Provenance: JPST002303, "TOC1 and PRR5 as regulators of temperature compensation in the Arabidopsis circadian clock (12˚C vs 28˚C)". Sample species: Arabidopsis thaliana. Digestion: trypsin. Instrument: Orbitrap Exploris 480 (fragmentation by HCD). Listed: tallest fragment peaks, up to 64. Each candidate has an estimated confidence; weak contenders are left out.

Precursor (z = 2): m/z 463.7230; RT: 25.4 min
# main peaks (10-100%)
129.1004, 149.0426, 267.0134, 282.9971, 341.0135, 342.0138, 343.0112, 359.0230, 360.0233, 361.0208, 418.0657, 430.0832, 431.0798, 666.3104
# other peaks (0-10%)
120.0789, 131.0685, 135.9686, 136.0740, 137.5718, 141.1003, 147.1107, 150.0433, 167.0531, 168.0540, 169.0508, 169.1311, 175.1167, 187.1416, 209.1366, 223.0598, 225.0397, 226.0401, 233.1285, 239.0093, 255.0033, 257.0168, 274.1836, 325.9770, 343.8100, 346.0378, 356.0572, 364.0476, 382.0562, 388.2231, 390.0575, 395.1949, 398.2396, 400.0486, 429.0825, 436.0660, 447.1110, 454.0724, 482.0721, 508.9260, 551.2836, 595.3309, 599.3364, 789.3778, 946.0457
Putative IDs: {"M(ox)LDYNVR": "90%"}
Mods: oxidation on M1; Precursor error: -1.4 ppm; Intensity explained: 6%; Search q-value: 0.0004; Neutral mass: 925.431 Da; Residues whose order the peaks leave open: M1-L2
Fragment annotation: {"imm. Y": 136.0740, "y1": 175.1167, "a2": 233.1285, "y2": 274.1836, "y3": 388.2231, "y4": 551.2836, "y5": 666.3104}